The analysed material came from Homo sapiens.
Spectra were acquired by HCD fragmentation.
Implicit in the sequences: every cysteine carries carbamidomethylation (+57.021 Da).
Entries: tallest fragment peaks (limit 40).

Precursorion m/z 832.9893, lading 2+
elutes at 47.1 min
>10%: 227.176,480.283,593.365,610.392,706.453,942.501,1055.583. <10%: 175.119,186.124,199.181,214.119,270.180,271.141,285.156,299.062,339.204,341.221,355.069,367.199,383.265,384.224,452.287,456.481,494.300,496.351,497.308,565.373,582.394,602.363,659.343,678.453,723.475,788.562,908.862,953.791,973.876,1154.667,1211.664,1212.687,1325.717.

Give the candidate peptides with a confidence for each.
ILLNGVIPQDQSIVR
Probability: 99%
Other candidates: none

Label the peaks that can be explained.
175.119 y1+ | 602.363 y5+ | 942.501 y8+ | 1055.583 y9+ | 1211.664 y11+ | 1325.717 y12+ | 227.176 b2+ | 610.392 b6+ | 723.475 b7+ | 494.300 b5-NH3+ | 593.365 b6-NH3+ | 706.453 b7-NH3+ | 199.181 a2+ | 582.394 a6+ | 270.180 GVI internal | 271.141 NGV internal | 285.156 LNG internal | 339.204 IPQ internal | 341.221 LLN internal | 384.224 LNGV internal

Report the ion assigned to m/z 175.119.
The signal at m/z 175.119 is annotated y1+: the last residue (R), charge 1+.

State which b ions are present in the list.
b2, b6 and b7.